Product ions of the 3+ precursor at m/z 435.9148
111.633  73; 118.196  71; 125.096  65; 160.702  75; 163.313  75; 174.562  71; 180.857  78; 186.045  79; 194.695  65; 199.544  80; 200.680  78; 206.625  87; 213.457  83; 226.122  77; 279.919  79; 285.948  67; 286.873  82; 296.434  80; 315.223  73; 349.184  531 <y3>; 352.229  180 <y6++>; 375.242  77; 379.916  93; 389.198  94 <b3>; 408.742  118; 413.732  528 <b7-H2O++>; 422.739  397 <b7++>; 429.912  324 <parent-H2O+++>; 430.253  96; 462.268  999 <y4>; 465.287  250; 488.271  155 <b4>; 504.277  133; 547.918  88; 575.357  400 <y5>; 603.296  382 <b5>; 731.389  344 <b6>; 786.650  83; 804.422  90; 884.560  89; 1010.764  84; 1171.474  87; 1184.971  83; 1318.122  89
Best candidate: RTMVDKLLSSR (very high)
Modified residues: none | Formula: C54H100N18O17S | Monoisotopic mass: 1304.7235 Da | Mass error: -0.7 ppm | Intensity explained: 60% | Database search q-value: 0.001 | From protein: Serine/threonine-protein kinase PLK1 (PLK1, P53350) | Location: 584-594

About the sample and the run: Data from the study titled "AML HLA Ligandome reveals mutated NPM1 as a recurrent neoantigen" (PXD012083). Origin (species): Homo sapiens. Recorded for this sample: material: peripheral blood mononuclear cells; clinical group: acute myeloid leukemia; extract: HLA-bound peptides (immunoprecipitation). The spectra come from peptides that were not subjected to protease digestion. Fragmented using CID.